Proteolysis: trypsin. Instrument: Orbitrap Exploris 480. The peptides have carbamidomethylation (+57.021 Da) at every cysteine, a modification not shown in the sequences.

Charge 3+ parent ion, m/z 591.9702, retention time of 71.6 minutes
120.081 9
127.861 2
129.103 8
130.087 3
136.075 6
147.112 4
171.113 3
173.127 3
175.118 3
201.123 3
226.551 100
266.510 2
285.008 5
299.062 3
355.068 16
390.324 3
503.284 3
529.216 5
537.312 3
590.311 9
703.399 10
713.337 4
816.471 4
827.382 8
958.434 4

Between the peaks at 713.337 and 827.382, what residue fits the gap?
The gap comes to 114.045. The residue that fits is asparagine (N), residue mass 114.043.

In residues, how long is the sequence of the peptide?
It contains 15 residues.

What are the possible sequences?
NHNYIANMLLSINEK
Match probability: 99%

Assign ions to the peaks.
129.103: y1-H2O
130.087: y1-NH3
136.075: imm(Y)
147.112: y1
503.284: y4
529.216: b4
590.311: y5
703.399: y6
713.337: b6
827.382: b7